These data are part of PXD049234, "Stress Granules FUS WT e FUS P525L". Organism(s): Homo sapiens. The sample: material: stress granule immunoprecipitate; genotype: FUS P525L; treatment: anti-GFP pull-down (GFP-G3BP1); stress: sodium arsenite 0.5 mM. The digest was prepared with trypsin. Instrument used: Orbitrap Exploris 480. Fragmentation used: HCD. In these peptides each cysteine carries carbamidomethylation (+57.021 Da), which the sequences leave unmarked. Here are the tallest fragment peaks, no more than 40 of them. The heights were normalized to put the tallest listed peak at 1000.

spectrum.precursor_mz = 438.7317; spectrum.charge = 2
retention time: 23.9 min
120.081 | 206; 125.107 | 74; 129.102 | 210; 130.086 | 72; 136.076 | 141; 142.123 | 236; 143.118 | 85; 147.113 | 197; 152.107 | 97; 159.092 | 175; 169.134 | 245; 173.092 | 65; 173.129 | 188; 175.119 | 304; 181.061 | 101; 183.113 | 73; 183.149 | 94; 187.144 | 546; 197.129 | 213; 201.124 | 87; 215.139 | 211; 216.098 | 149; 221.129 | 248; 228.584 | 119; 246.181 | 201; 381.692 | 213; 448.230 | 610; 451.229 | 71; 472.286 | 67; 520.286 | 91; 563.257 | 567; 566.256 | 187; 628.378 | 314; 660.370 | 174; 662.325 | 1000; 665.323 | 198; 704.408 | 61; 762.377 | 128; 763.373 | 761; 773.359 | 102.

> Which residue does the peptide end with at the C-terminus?
Arginine, written R.

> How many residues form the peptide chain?
The peptide has 7 residues.

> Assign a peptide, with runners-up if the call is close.
LTVDWSR, 99%

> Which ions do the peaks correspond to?
159.092 -> W immonium; 173.129 -> TV-CO internal; 175.119 -> y1; 183.113 -> TV-H2O internal; 187.144 -> a2; 197.129 -> b2-H2O; 201.124 -> TV internal; 215.139 -> b2; 448.230 -> y3; 563.257 -> y4; 662.325 -> y5; 763.373 -> y6

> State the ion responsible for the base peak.
m/z 662.325, ion y5, the last 5 residues (VDWSR), charge 1+.

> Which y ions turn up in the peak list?
y1, y3, y4, y5 and y6.

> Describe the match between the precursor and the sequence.
That is an error of -1.4 ppm, since the calculated m/z is 438.7323.

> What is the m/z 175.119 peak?
m/z: 175.119 | Ion: y1 | Description: the last residue (R), charge 1+